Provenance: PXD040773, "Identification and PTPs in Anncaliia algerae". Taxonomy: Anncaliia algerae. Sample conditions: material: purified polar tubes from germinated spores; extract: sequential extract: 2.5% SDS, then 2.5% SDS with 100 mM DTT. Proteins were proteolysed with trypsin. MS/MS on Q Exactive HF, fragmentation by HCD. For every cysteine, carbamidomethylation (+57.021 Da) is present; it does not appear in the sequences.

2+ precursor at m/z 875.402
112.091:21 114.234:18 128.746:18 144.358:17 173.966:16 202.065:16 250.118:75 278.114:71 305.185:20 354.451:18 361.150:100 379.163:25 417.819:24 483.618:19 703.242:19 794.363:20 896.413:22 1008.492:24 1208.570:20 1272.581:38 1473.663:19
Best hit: NYTVAELTSQM(+15.99)FDSK [0.60]; or none of these [0.40]
Observed mass: 1748.789 Da
Marked peaks: y11 = 1272.581 | b2 = 278.114 | b3 = 379.163 | y7-CH4SO = 794.363 | b3-H2O = 361.150 | a2 = 250.118